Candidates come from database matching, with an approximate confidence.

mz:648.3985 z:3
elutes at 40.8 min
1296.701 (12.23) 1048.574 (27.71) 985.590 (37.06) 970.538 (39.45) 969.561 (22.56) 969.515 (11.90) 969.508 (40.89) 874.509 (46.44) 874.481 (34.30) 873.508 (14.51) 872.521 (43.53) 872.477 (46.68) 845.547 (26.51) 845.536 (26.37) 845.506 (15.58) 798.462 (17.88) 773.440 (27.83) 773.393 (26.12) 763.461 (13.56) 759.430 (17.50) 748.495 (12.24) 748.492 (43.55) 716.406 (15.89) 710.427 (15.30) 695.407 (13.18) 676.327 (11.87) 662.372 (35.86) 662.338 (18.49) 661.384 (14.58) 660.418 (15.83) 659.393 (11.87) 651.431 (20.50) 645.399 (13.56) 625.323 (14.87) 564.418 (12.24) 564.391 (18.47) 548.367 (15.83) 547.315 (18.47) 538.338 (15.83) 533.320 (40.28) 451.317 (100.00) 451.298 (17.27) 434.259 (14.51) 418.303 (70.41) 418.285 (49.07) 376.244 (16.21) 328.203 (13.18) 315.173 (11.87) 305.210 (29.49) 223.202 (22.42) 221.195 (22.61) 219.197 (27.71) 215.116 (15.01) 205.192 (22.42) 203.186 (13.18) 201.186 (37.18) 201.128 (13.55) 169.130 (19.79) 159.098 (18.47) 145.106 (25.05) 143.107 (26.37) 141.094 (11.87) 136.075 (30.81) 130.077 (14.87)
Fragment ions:
* 451.317 = y1 +K(itraq8)
* 651.431 = y3 +SI
* 748.492 = y4 +P
* 845.536 = y5 +P
* 763.461 = y11++
* 418.303 = b1 +(itraq8)-I
* 533.320 = b2 +D
* 662.372 = b3 +E
* 759.430 = b4 +P
* 985.590 = b6 +IL
Peptide: (itraq8)-IDEPILLPPSIK(itraq8)
Match probability: 0.99
Could also be: none found
PTMs: an iTRAQ 8-plex tag on the N-terminus and an iTRAQ 8-plex tag on K12
Calculated monoisotopic mass: 1942.1964 Da
Precursor mass error: -11.7 ppm
Intensity explained: 26%
Cleavages seen: 9 of 11
Protein match: PPM-type phosphatase domain-containing protein (PPM1K, A0ABI7ZDR5)
Position in protein: 71-82
Taxon: Felis catus
Neutral mass: 1942.174 Da
Order not fixed by the main ion series: S10-I11

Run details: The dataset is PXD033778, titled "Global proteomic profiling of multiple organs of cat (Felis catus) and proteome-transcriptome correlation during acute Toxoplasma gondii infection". The sample analysed here came from Felis catus. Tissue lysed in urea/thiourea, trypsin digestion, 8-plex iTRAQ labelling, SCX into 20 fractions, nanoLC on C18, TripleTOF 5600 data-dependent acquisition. Sample details: time: 7 days post-infection. Proteins were digested with trypsin. The mass spectrometer was TripleTOF 5600.